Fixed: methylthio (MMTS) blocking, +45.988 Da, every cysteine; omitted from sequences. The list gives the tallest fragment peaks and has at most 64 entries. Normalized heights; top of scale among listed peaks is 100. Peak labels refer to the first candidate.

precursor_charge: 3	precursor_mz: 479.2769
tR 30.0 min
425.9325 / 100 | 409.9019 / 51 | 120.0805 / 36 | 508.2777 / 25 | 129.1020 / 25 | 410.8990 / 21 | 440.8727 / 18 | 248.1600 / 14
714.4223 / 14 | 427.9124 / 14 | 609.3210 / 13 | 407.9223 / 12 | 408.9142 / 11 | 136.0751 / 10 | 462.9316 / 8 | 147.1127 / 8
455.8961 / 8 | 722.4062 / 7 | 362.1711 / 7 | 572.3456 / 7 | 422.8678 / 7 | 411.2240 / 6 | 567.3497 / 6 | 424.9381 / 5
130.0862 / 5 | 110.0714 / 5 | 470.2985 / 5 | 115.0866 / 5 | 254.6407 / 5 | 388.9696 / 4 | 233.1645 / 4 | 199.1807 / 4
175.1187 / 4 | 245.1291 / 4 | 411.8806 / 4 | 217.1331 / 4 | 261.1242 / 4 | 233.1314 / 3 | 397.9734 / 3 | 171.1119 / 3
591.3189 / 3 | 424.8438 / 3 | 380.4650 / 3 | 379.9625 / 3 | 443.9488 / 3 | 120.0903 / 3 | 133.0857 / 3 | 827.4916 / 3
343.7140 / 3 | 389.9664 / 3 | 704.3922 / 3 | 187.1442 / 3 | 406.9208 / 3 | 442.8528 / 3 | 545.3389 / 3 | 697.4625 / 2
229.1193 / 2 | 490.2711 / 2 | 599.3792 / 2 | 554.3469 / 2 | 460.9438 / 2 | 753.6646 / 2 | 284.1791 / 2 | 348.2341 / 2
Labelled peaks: y1 +K 147.1127, y2 +T 248.1600, y3 +Y 411.2240, y4 +P 508.2777, y4++ 254.6407, y5 +T 609.3210, y6 +L 722.4062, b4 470.2985, b5 +P 567.3497, b5++ 284.1791, b6 +F 714.4223, b7 +L 827.4916, y1-H2O 129.1020, y1-NH3 130.0862, y4-H2O 490.2711, y5-H2O 591.3189, y6-H2O 704.3922, internal-TPY 362.1711, immonium F 120.0805, immonium Y 136.0751
Best hit: LKLDPFLTPYTK
How sure: very high, 99%
Formula: C70H110N14O18
Mass error: -2.4 ppm
Intensity explained: 36%
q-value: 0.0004
Source protein: LINE-1 retrotransposable element ORF2 protein (O00370)
Protein positions: 947-958
Taxon: Homo sapiens

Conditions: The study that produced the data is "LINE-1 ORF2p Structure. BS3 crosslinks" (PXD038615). The sample material stems from Homo sapiens. The peptides come from proteins digested with trypsin. The instrument was Orbitrap Exploris 480, and the fragmentation method was HCD.